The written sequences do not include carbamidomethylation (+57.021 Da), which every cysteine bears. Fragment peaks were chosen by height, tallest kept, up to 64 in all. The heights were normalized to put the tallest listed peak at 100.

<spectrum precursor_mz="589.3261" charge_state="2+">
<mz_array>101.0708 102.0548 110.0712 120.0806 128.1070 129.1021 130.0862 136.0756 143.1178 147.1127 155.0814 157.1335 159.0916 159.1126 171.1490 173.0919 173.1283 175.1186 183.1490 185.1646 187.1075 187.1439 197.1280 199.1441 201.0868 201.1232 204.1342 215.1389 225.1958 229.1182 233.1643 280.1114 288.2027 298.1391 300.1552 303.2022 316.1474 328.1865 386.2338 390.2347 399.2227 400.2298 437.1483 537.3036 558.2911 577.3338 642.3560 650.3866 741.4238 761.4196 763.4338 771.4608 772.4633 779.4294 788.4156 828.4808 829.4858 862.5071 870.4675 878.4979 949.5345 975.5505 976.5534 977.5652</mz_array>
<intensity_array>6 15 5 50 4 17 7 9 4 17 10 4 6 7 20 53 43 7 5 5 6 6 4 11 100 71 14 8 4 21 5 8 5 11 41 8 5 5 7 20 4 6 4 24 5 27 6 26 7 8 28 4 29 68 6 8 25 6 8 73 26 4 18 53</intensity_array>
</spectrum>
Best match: AEVVELFSVGK
Chance of being right: 99%
Formula: C54H88N12O17
Monoisotopic mass: 1176.6390 Da
Mass error: -1.2 ppm
Matched intensity: 66%
Cleavages seen: 9 of 10
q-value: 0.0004
Annotation: 147.1127 = y1 +K | 204.1342 = y2 +G | 303.2022 = y3 +V | 390.2347 = y4 +S | 537.3036 = y5 +F | 650.3866 = y6 +L | 779.4294 = y7 +E | 878.4979 = y8 +V | 977.5652 = y9 +V | 201.0868 = b2 +AE | 300.1552 = b3 +V | 399.2227 = b4 +V | 788.4156 = b7 +ELF | 129.1021 = y1-18 | 130.0862 = y1-17 | 187.1075 = y2-17 | 761.4196 = y7-18 | 173.0919 = a2 | 171.1490 = internal VV-28 | 199.1441 = internal VV | 201.1232 = internal EV-28 | 229.1182 = internal EV | 328.1865 = internal EVV | 102.0548 = Imm-E | 120.0806 = Imm-F

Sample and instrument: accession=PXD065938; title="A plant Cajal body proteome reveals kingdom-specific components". The analysed material came from Nicotiana benthamiana. Conditions of this sample: material: leaf nuclear fractions and isolated Cajal bodies; extract: fluorescence-activated sorted nuclei and particles, crosslink reversed; method: label-free, Orbitrap Exploris 480, top20 HCD; pooled peak list. Proteins were proteolysed with trypsin. Processing: isotope clusters collapsed and converted to charge 1; other peaks left as measured.